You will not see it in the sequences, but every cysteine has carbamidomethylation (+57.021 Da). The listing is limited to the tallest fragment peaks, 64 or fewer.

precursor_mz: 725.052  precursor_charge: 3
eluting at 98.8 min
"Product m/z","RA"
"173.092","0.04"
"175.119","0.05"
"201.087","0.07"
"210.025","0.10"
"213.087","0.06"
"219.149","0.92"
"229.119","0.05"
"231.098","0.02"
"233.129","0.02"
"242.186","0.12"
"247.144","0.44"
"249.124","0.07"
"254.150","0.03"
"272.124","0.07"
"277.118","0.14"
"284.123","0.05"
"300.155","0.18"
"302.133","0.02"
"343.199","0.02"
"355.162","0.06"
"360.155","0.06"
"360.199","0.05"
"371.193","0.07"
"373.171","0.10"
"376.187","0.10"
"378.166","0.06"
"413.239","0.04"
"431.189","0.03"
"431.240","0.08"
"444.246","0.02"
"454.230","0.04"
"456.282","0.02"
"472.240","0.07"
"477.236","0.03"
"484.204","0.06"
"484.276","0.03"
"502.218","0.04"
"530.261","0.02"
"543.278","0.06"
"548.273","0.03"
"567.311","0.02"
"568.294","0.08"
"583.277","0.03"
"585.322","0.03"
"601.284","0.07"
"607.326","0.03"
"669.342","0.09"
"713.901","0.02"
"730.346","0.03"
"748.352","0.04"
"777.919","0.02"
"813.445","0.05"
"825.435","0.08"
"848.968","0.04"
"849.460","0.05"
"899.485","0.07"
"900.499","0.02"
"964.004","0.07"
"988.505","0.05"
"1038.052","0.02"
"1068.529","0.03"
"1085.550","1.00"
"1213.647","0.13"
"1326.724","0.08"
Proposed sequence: VFETAAEVLKPYGVTHAGQR
How sure: 0.99
Mods: none; Elemental formula: C98H153N27O29; Theoretical neutral mass: 2172.1328 Da; Bond coverage: 16 of 19; Protein match: Uncharacterized protein (LtaPh_1612200, A0A640KCQ4); Protein positions: 597-616; Measured neutral mass: 2172.134 Da; Order taken from the database: V1-F2, G13-V14, G18-Q19
Marked peaks:
y1 175.119
y3 360.199
y4 431.240
y5 568.294
y6 669.342
y8 825.435
y9 988.505
y10 1085.550
y10²⁺ 543.278
y11 1213.647
y11²⁺ 607.326
y12 1326.724
y14²⁺ 777.919
y15²⁺ 813.445
y16²⁺ 848.968
y17²⁺ 899.485
y18²⁺ 964.004
b2 247.144
b3 376.187
b4 477.236
b5 548.273
b7 748.352
y10-NH3 1068.529
b5-H2O 530.261
b7-H2O 730.346
a2 219.149
internal TA 173.092
internal AE 201.087
internal ET-H2O 213.087
internal EV 229.119
internal ET 231.098
internal LK 242.186
internal FE-CO 249.124
internal AAE 272.124
internal FE 277.118
internal ETA-H2O 284.123
internal AEV 300.155
internal ETA 302.133
internal FET-H2O 360.155
internal AAEV 371.193
internal ETAA 373.171
internal FET 378.166
internal AEVL 413.239

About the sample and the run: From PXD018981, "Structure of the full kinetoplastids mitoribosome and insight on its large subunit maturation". Species in the dataset: Leishmania tarentolae and Trypanosoma cruzi cruzi. Proteins were digested with trypsin. Spectrometer: Q Exactive.